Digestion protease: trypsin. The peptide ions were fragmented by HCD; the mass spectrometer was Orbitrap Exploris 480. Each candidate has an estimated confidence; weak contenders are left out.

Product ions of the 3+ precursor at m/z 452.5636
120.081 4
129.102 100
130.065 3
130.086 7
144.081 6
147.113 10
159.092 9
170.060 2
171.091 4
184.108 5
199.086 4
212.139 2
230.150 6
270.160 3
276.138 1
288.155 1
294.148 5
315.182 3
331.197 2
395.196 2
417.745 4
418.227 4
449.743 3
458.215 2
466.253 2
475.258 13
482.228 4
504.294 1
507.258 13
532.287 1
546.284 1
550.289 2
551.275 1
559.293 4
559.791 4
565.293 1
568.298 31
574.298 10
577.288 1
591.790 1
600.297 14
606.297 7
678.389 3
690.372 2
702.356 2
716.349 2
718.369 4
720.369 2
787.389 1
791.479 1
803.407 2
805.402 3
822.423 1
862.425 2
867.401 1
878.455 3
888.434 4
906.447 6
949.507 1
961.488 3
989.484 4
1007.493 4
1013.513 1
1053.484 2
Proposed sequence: [Carbamidomethyl]-VWDRFLSTM[Oxidation]K
Conf.: 85%
Elemental formula: C61H94N16O17S
Error: -1.0 ppm
Share of listed intensity explained: 68%
Bond coverage: 7 of 9
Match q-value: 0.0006
Measured neutral mass: 1354.669 Da
Order not fixed by the main ion series: R4-L6
Peaks accounted for:
mz,ion
129.10,a(1)
568.30,y(9)-CH4SO++
600.30,y(9)++
475.26,y(8)-CH4SO++
507.26,y(8)++
147.11,y(1)
159.09,imm(W)
130.09,y(1)-NH3
230.15,y(2)-CH4SO
294.15,y(2)
418.23,y(4)-CH4SO
417.75,y(7)-CH4SO++
482.23,y(4)
120.08,imm(F)
315.18,a(2)
449.74,y(7)++
961.49,b(7)
331.20,y(3)-CH4SO
458.22,internal WDR
395.20,y(3)
591.79,y(9)-NH3++
949.51,y(8)-CH4SO
504.29,internal RFLS
276.14,y(2)-H2O
532.29,internal DRFL
1013.51,y(8)